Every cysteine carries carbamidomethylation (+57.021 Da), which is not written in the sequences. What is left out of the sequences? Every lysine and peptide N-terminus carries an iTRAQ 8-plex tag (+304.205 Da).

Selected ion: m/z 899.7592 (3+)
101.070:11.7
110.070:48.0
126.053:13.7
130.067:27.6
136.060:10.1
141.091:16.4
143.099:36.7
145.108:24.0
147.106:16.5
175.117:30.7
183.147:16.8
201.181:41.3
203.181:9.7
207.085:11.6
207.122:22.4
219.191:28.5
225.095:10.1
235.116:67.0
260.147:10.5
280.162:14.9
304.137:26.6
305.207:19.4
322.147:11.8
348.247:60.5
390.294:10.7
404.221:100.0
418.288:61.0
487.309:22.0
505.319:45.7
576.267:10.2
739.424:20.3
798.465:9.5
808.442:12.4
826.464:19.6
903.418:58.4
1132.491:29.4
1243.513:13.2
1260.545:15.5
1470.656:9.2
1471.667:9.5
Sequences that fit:
- LSPHSPHS[+79.9663]PIQGGN[+0.9840]GGNVGDGTAR (0.90)
Modified residues: phosphorylation on S8 and deamidation on N14; Theoretical neutral mass: 2696.2611 Da; Explained intensity: 65%; Residues the ladder does not order: P3-H4, P6-I10, G12-N14, G15-V18, G19-D20, G21-A23
Labelled peaks:
* 175.117 = y1
* 404.221 = y4
* 576.267 = y6
* 903.418 = y10
* 1132.491 = y13
* 1260.545 = y14
* 418.288 = b1
* 505.319 = b2
* 739.424 = b4
* 826.464 = b5
* 1243.513 = y14-NH3
* 487.309 = b2-H2O
* 390.294 = a1
* 798.465 = a5
* 207.085 = internal-HS-H2O
* 207.122 = internal-PH-CO
* 225.095 = internal-HS
* 235.116 = internal-PH
* 304.137 = internal-SPH-H2O
* 322.147 = internal-SPH
* 101.070 = immonium Q
* 110.070 = immonium H
* 305.207 = tag ion

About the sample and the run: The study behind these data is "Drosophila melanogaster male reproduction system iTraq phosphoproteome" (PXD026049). organism=Drosophila melanogaster. Male reproductive systems (testis, accessory gland, ejaculatory duct and bulb) dissected; proteins extracted, digested, iTRAQ-labelled, phosphopeptides enriched with TiO2; LC-MS/MS on Q Exactive HF. Sample conditions: material: male reproductive system (testis, accessory gland, ejaculatory duct, ejaculatory bulb); extract: TiO2 phosphopeptide enrichment; mixed conditions: Wolbachia wMel-infected and uninfected males, 3 replicates each. Digestion protease: trypsin. For these measurements the instrument was Q Exactive HF and fragmentation was done by HCD.